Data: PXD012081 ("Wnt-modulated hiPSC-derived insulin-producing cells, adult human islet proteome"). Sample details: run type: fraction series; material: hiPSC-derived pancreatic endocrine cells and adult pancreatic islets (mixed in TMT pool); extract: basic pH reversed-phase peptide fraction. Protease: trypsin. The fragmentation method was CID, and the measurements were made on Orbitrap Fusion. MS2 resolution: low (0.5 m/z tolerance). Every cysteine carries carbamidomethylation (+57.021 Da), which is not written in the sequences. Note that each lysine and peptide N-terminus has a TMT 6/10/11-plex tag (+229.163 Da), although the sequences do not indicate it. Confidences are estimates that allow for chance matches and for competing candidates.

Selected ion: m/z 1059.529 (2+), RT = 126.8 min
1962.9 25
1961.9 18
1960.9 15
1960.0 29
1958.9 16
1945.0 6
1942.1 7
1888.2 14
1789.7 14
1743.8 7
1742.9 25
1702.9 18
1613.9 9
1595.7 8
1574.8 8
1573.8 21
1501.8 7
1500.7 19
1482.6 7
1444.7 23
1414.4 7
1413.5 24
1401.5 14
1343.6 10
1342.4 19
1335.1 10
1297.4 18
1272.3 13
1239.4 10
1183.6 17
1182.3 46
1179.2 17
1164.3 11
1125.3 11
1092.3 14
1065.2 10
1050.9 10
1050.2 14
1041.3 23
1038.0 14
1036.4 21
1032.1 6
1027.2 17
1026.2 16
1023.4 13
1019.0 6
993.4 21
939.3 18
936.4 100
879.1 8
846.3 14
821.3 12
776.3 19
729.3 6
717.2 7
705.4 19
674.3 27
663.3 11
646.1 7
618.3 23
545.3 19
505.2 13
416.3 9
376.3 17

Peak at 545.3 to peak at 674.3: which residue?
Subtraction gives 129.0, which matches the residue mass of glutamate (E) (129.0).

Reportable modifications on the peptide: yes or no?
No modifications to list.

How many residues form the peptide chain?
13 residues.

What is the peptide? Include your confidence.
1. WEEFDENYASLEK	99%

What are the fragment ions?
376.3 is y1; 416.3 is b1; 505.2 is y2; 545.3 is b2; 618.3 is y3; 646.1 is a3; 674.3 is b3; 705.4 is y4; 776.3 is y5; 821.3 is b4; 936.4 is b5; 939.3 is y6; 1036.4 is y7-NH3; 1065.2 is b6; 1182.3 is y8; 1297.4 is y9; 1342.4 is b8; 1343.6 is b8 M+1; 1413.5 is b9; 1414.4 is b9 M+1; 1444.7 is y10; 1482.6 is b10-H2O; 1500.7 is b10; 1501.8 is b10 M+1; 1573.8 is y11; 1574.8 is y11 M+1; 1595.7 is b11-H2O; 1613.9 is b11; 1702.9 is y12; 1742.9 is b12; 1743.8 is b12 M+1

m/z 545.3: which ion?
The ion observed at m/z 545.3 is b2. It represents the first 2 residues (WE), charge 1+.